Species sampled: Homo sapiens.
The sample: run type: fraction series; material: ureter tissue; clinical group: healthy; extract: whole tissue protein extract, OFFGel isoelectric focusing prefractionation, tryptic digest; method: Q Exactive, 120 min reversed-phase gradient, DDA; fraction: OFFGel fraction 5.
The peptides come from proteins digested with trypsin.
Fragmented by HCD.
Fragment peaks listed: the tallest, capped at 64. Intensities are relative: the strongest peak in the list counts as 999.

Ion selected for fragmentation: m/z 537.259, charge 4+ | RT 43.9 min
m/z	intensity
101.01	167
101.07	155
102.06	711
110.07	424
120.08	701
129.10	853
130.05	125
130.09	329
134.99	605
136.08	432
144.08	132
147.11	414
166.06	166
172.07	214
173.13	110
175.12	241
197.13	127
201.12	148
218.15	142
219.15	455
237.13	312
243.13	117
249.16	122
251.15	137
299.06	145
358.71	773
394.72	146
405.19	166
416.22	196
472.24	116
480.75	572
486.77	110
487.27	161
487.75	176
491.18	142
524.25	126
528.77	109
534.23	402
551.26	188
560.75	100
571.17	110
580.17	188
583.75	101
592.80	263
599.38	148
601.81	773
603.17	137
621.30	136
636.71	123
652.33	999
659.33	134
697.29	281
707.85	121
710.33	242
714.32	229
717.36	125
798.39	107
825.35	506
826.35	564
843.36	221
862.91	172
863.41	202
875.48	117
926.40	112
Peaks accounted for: 652.33: y10++; 358.71: y5++; 601.81: y9++; 102.06: imm E; 480.75: y7++; 825.35: b6-H2O; 136.08: imm Y; 110.07: imm H; 534.23: b4-NH3; 697.29: b5-NH3; 592.80: y9-H2O++; 175.12: y1; 714.32: b5; 843.36: b6; 172.07: b1; 863.41: y13++ 13C; 416.22: y6++; 551.26: b4; 862.91: y13++; 405.19: b3-NH3; 101.07: imm Q; 251.15: int LH; 621.30: y14+++; 144.08: a1; 707.85: y11-H2O++; 243.13: int EL; 472.24: y7-NH3++; 926.40: b7-H2O; 528.77: y8-NH3++; 798.39: y12++
Possible sequences:
1. [Carbamyl]-QLHEYETELEDERKQR (0.99)
Modified residues: carbamylation on the N-terminus; Calculated mass: 2145.0087 Da; Bond coverage: 11 of 15; From protein: Myosin-11 (MYH11, P35749); Position in protein: 1597-1612; Organism: Homo sapiens; Order taken from the database: E8-L9, E12-Q15